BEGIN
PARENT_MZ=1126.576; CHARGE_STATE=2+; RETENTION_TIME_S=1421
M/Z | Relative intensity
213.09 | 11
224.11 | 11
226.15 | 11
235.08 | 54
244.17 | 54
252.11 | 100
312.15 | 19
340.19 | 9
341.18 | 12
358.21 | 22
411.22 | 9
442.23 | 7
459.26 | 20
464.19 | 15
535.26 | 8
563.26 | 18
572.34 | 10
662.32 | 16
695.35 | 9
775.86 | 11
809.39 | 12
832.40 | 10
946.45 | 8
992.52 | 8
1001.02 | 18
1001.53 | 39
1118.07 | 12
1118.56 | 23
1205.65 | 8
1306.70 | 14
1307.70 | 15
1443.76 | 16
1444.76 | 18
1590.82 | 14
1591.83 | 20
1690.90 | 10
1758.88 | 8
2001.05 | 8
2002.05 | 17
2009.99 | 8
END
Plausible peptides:
- NHPDVVFHTFTNGTLLTNPK (99%)
Mods: none
Calculated mass: 2251.1386 Da
Explained intensity: 94%
Bonds covered: 11 of 19
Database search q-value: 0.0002
Observed mass: 2251.137 Da
Matched peaks:
* 213.09 = internal-PD
* 224.11 = a2
* 226.15 = y2-H2O
* 235.08 = b2-NH3
* 244.17 = y2
* 252.11 = b2
* 312.15 = internal-PDV
* 341.18 = y3-NH3
* 358.21 = y3
* 411.22 = internal-PDVV
* 442.23 = y4-NH3
* 459.26 = y4
* 464.19 = b4
* 535.26 = a5
* 563.26 = b5
* 572.34 = y5
* 662.32 = b6
* 695.35 = internal-PDVVFH
* 809.39 = b7
* 832.40 = b15-NH3++
* 946.45 = b8
* 992.52 = y18-NH3++
* 1001.02 = y18++
* 1001.53 = y18++ iso1
* 1118.07 = precursor-NH3++
* 1118.56 = precursor-NH3++ iso1
* 1205.65 = y11
* 1306.70 = y12
* 1307.70 = y12 iso1
* 1443.76 = y13
* 1444.76 = y13 iso1
* 1590.82 = y14
* 1591.83 = y14 iso1
* 2001.05 = y18
* 2002.05 = y18 iso1

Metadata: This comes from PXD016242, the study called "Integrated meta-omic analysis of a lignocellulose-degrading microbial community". Recorded for this sample: organism: SEM1b microbial consortium (Ruminiclostridium thermocellum, Coprothermobacter proteolyticus, Methanothermobacter thermautotrophicus and others); material: cells from culture; medium: spruce cellulose medium; time: 13 h. Peptides were generated by digestion with trypsin. These are HCD spectra acquired on Q Exactive.